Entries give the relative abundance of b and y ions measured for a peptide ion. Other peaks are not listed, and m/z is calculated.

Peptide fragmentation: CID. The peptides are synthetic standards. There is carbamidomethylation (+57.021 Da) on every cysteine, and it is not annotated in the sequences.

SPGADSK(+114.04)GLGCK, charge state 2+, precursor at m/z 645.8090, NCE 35
[242.114, 120] b3+,[307.143, 60] y2+
[313.151, 120] b4+,[364.165, 320] y3+
[379.177, 20] b7++,[388.708, 30] y6++
[428.178, 270] b5+,[432.224, 110] y7++
[464.230, 30] b9++,[477.249, 90] y4+
[489.737, 110] y8++,[492.741, 70] b10++
[515.210, 150] b6+,[525.256, 320] y9++
[534.270, 669] y5+,[553.767, 999] y10++
[572.756, 360] b11++,[602.293, 959] y11++
[757.348, 230] b7+,[776.408, 210] y6+
[814.369, 40] b8+,[863.440, 529] y7+
[927.453, 320] b9+,[978.467, 430] y8+
[984.474, 80] b10+,[1049.504, 270] y9+
[1106.526, 200] y10+,[1144.505, 210] b11+

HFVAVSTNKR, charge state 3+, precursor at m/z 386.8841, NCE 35
[143.071, 65] b2++,[175.119, 197] y1+
[209.132, 33] y3++,[228.124, 33] b4++
[259.656, 180] y4++,[277.658, 65] b5++
[285.135, 524] b2+,[303.214, 606] y2+
[321.174, 98] b6++,[352.706, 197] y6++
[371.698, 98] b7++,[417.257, 344] y3+
[428.719, 82] b8++,[437.759, 573] y8++
[455.240, 999] b4+,[492.767, 147] b9++
[511.293, 622] y9++,[518.305, 344] y4+
[554.309, 459] b5+,[605.337, 720] y5+
[641.341, 65] b6+,[704.405, 82] y6+
[775.442, 82] y7+

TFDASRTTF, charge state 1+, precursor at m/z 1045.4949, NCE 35
[364.150, 20] b3+,[435.187, 10] b4+
[522.219, 10] b5+,[524.283, 10] y4+
[611.315, 20] y5+,[678.321, 110] b6+
[682.352, 999] y6+,[779.368, 40] b7+
[797.379, 100] y7+,[880.416, 70] b8+
[944.447, 20] y8+

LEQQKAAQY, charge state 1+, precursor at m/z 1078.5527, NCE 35
[371.193, 50] b3+,[499.251, 130] b4+
[580.309, 150] y5+,[627.346, 180] b5+
[698.383, 500] b6+,[708.367, 70] y6+
[769.420, 569] b7+,[836.426, 100] y7+
[897.479, 999] b8+,[965.469, 10] y8+

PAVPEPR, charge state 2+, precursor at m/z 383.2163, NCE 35
[169.097, 400] b2+,[268.166, 509] b3+
[272.172, 370] y2+,[299.171, 50] y5++
[494.261, 250] b5+,[498.267, 999] y4+
[597.336, 220] y5+,[668.373, 50] y6+

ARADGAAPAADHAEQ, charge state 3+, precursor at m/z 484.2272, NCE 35
[147.076, 40] y1+,[307.156, 60] b7++
[355.683, 50] b8++,[391.201, 60] b9++
[419.688, 789] y8++,[426.720, 50] b10++
[455.207, 30] y9++,[542.268, 40] b6+
[552.763, 20] b12++,[588.281, 70] b13++
[599.242, 40] y5+,[613.305, 410] b7+
[652.803, 999] b14++,[670.279, 50] y6+
[741.316, 30] y7+,[838.369, 60] y8+

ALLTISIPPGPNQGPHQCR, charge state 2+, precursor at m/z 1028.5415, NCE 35
[463.208, 10] y3+,[547.251, 10] y9++
[599.376, 10] b6+,[600.267, 10] y4+
[624.289, 30] y11++,[672.815, 330] y12++
[697.320, 20] y5+,[754.341, 30] y6+
[772.873, 20] y14++,[829.415, 10] y15++
[879.939, 20] y16++,[882.400, 30] y7+
[963.587, 10] b10+,[993.023, 40] y18++
[996.443, 60] y8+,[1093.496, 20] y9+
[1150.517, 50] y10+,[1247.570, 60] y11+
[1344.623, 999] y12+,[1457.707, 20] y13+
[1544.739, 40] y14+

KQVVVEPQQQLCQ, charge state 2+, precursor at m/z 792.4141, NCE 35
[257.161, 20] b2+,[307.107, 100] y2+
[356.229, 70] b3+,[420.191, 50] y3+
[455.298, 130] b4+,[548.250, 50] y4+
[554.366, 519] b5+,[582.822, 20] b10++
[639.364, 20] b11++,[676.308, 60] y5+
[683.409, 829] b6+,[719.380, 310] b12++
[780.461, 20] b7+,[804.367, 10] y6+
[901.420, 999] y7+,[908.520, 70] b8+
[1030.462, 500] y8+,[1036.579, 90] b9+
[1129.531, 140] y9+,[1164.637, 100] b10+
[1228.599, 100] y10+,[1277.721, 250] b11+
[1327.667, 30] y11+,[1437.752, 40] b12+